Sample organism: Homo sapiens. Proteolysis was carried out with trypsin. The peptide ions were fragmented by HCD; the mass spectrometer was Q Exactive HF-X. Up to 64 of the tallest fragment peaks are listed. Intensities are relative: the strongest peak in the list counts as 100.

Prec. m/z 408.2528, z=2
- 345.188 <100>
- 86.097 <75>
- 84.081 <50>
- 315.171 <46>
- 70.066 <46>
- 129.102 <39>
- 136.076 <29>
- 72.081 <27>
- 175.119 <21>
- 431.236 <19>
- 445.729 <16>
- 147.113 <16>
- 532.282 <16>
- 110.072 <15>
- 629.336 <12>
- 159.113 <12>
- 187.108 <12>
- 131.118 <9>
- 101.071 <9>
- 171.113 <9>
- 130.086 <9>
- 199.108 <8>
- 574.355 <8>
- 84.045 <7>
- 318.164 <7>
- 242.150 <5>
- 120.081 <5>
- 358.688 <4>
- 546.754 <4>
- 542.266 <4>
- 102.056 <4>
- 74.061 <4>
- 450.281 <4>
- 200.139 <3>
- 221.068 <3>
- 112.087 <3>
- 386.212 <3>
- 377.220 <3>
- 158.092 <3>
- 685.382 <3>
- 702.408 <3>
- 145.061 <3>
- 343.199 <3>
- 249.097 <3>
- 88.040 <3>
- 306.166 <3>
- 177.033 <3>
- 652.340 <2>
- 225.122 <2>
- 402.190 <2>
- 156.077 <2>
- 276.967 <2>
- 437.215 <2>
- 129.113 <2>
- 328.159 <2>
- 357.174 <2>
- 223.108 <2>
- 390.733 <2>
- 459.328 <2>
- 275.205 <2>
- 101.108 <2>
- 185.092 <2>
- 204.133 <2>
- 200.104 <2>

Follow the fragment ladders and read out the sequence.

The precursor appears at m/z 408.2528 with charge 2+; its neutral mass is 814.491 Da.

For the y series, read from the C-terminus and start from water plus a proton (19.018):
y1 147.113: +128.095 = K
y2 275.205: +128.092 = K
y4 459.328: +184.123 = maybe A + L/I; order not shown
y5 574.355: +115.027 = D
y6 702.408: +128.053 = Q
Last y ion to MH+: 113.09 = L/I

The b-ion series, read from the N-terminus, with a start of 1.007 (one proton):
b2 242.150: +241.143 = maybe L/I + Q; order not shown
b3 357.174: +115.024 = D

The steps fix LQD{184.123}KK, where a mass stands for residues that they leave open. Leu and Ile weigh the same, so both are written L.

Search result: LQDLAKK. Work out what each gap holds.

The gap of 184.123 is LA, calculated 184.121.
Peptide mass: 814.491 Da (calculated).

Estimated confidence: 0.98
Peak assignments: 84.045 [Imm-Q-NH3]; 84.081 [Imm-K-NH3]; 86.097 [Imm-L/I]; 88.040 [Imm-D]; 101.071 [Imm-Q]; 101.108 [Imm-K]; 129.102 [y1-H2O]; 130.086 [y1-NH3]; 147.113 [y1]; 225.122 [b2-NH3]; 242.150 [b2]; 275.205 [y2]; 343.199 [y6-NH3 2+]; 357.174 [b3]; 459.328 [y4]; 574.355 [y5]; 685.382 [y6-NH3]; 702.408 [y6]